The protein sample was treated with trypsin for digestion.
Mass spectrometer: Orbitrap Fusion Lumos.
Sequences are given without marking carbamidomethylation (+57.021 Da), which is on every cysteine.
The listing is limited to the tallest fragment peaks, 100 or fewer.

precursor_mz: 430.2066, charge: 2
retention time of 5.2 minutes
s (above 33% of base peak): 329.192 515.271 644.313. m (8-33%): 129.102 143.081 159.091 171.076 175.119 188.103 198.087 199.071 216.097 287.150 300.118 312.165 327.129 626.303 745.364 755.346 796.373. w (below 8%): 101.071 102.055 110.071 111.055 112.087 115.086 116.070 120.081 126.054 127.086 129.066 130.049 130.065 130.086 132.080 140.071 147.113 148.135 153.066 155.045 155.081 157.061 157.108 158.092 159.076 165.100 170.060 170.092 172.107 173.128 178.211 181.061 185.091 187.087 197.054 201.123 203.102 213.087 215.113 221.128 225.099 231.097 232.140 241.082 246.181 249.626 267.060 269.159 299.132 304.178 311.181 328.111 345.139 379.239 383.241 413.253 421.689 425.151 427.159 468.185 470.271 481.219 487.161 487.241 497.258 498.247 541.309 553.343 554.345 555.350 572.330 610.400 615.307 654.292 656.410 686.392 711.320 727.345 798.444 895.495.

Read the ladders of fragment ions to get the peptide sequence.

The precursor is at m/z 430.2066, its charge is 2+, and its neutral mass is 858.399 Da.

The y ions, taken from the C-terminus, build up from water plus a proton (19.018):
y1 175.119: +156.101 = R
y2 232.140: +57.021 = G
y3 329.192: +97.052 = P
y4 515.271: +186.079 = W
y5 644.313: +129.042 = E
y6 745.364: +101.051 = T
MH+ - last y ion: 114.04 = N

For the b series, read from the N-terminus and start from a proton (1.007):
b2 216.097: +215.090 = a gap that fits N + T, or Q + S (order open)
b3 345.139: +129.042 = E

The peptide matched here is NTEWPGR; its mass is calculated as 858.398 Da.

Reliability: 0.99
Explained peaks: 102.055 -> E immonium | 112.087 -> R-NH3 immonium | 127.086 -> int PG-CO | 155.081 -> int PG | 157.108 -> y1-H2O | 158.092 -> y1-NH3 | 159.091 -> W immonium | 175.119 -> y1 | 188.103 -> a2 | 198.087 -> b2-H2O | 199.071 -> b2-NH3 | 203.102 -> int TE-CO | 213.087 -> int TE-H2O | 215.113 -> y2-NH3 | 216.097 -> b2 | 231.097 -> int TE | 232.140 -> y2 | 249.626 -> y4-NH3++ | 311.181 -> y3-H2O | 312.165 -> y3-NH3 | 327.129 -> b3-H2O | 328.111 -> b3-NH3 | 329.192 -> y3 | 345.139 -> b3 | 421.689 -> precursor-NH3++ | 497.258 -> y4-H2O | 498.247 -> y4-NH3 | 515.271 -> y4 | 626.303 -> y5-H2O | 644.313 -> y5 | 727.345 -> y6-H2O | 745.364 -> y6